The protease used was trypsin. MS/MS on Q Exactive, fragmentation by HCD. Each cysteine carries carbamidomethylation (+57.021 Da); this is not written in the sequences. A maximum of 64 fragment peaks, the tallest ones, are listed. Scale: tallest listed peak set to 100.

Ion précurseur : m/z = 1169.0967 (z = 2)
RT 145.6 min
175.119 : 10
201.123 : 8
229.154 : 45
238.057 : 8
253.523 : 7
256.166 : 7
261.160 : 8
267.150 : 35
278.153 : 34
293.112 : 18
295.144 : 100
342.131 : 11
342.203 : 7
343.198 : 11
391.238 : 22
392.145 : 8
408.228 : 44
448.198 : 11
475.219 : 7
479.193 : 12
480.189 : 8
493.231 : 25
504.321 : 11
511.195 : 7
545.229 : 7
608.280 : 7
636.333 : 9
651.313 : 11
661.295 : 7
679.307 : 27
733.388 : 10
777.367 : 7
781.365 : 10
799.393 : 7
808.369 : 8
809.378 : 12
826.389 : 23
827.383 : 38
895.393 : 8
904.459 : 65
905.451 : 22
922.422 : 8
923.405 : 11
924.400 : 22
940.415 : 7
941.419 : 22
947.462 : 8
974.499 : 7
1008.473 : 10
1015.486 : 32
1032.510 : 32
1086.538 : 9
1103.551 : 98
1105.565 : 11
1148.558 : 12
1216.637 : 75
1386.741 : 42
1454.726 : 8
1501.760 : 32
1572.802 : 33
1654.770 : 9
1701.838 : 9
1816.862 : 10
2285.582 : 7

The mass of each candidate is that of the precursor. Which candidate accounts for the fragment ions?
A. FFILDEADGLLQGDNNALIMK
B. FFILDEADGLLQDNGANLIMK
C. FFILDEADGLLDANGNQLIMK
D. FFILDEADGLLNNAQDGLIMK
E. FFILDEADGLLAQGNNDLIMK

Option E: FFILDEADGLLAQGNNDLIMK. The number of matched b and y ions is 14 for A, 14 for B, 14 for C, 14 for D and 17 for E.

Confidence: 99%
Peak assignments: 261.160 (internal-FI), 267.150 (a2+), 278.153 (y2+), 295.144 (b2+), 342.203 (internal-ILD), 391.238 (y3+), 408.228 (b3+), 504.321 (y4+), 636.333 (b5+), 733.388 (y6+), 904.459 (y8+), 1008.473 (b9+), 1015.486 (y9-NH3+), 1032.510 (y9+), 1086.538 (y10-NH3+), 1103.551 (y10+), 1216.637 (y11+), 1386.741 (y13+), 1501.760 (y14+), 1572.802 (y15+), 1701.838 (y16+), 1816.862 (y17+)